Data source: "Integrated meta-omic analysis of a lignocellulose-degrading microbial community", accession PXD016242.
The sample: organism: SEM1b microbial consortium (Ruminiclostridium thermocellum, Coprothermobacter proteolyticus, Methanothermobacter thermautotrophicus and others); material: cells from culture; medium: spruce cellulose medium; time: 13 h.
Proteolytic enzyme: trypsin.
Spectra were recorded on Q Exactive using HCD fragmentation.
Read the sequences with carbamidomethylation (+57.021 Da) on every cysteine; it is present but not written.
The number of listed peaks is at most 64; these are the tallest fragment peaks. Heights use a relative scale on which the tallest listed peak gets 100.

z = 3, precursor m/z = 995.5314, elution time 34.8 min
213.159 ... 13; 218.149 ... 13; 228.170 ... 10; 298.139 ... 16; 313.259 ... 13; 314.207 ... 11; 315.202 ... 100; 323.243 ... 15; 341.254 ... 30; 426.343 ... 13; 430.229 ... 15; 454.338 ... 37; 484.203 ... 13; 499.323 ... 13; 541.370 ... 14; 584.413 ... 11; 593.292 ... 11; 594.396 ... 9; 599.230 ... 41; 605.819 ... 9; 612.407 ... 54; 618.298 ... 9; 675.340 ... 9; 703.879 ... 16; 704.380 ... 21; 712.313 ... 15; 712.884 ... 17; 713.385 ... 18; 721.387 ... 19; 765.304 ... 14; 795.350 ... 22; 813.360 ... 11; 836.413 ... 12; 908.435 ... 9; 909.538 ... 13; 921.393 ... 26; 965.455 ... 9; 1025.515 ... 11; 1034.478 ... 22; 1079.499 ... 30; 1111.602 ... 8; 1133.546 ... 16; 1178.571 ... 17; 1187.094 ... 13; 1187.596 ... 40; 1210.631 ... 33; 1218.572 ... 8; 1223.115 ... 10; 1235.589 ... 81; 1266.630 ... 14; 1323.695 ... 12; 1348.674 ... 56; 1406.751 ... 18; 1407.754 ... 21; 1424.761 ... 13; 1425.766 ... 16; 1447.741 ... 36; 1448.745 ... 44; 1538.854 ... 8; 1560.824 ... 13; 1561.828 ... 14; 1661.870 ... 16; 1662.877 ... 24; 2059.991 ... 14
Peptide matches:
  KVIISAPAEGEDITIVLGVNEDKYDPAK (confident, 99%)
Modifications: none
Elemental formula: C133H218N32O45
Theoretical neutral mass: 2983.5754 Da
Mass error: -1.0 ppm
Share of listed intensity explained: 79%
Bond coverage: 21 of 27
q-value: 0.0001
From protein: Glyceraldehyde-3-phosphate dehydrogenase (gap, B5Y8H9)
Residues: 117-144
Taxon: Coprothermobacter proteolyticus
Precursor neutral mass: 2983.572 Da
Stretches of unproven order: K1-V2, P7-E9, G10-D12, A27-K28
Labelled peaks: 315.202 y3, 1235.589 y11, 1348.674 y12, 612.407 b6, 1448.745 y13 iso1, 599.230 int. PAEGED, 454.338 b4, 1447.741 y13, 1210.631 b12, 341.254 b3, 1079.499 y9, 1662.877 y15 iso1, 704.380 b14-H2O^2 iso1, 1407.754 b14-H2O iso1, 721.387 y6, 1406.751 b14-H2O, 713.385 b14^2 iso1, 712.884 b14^2, 1178.571 y10, 1661.870 y15, 1425.766 b14 iso1, 298.139 int. PAE, 703.879 b14-H2O^2, 323.243 b3-H2O, 430.229 y4, 541.370 b5, 1561.828 y14 iso1, 313.259 a3, 426.343 a4, 1187.094 y22^2, 484.203 int. PAEGE, 1424.761 b14, 909.538 b9, 218.149 y2, 1560.824 y14, 213.159 int. VI, 836.413 y7, 584.413 a6, 593.292 y5, 314.207 int. IIS, 228.170 b2, 605.819 b12^2, 594.396 b6-H2O, 618.298 y11^2, 965.455 y8, 1218.572 y11-NH3